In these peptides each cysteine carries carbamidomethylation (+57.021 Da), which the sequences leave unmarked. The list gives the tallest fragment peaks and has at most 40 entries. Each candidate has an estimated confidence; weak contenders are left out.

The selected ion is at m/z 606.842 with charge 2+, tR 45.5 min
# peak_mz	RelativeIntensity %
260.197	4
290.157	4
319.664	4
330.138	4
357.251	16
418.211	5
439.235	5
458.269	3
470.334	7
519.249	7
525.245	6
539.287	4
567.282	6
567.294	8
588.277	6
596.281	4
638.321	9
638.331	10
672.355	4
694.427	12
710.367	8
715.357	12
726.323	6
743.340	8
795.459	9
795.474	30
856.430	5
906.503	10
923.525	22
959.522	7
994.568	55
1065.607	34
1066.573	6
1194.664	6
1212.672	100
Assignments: y2 +LK = 260.20; y3 +P = 357.25; y4 +L = 470.33; y6 +SH = 694.43; y7 +T = 795.47; y8 +Q = 923.53; y9 +A = 994.57; y10 +A = 1065.61; b4 = 418.21; b5 +T = 519.25; b7 +SH = 743.34; b8 +L = 856.43; b10 +PL = 1066.57; y8-NH3 = 906.50; b6-H2O = 588.28; b7-NH3 = 726.32; a7 = 715.36; precursor = 1212.67
Candidate: FAAQTSHLPLK (confidence 0.99)
Modifications: none | Molecular formula: C56H89N15O15 | Intensity explained: 77% | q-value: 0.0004 | Neutral mass: 1211.669 Da | Cleavage: one end was not made by the enzyme

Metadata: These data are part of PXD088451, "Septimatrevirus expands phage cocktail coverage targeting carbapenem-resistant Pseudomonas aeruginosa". Proteins extracted in SDT buffer at 95°C, FASP digestion with trypsin, peptides extracted with formic acid/acetonitrile into PEG-preloaded vials; nanoLC (RSLC, 2-column, 108 min) DDA on timsTOF HT. The proteins underwent trypsin digestion. Acquisition instrument: timsTOF HT.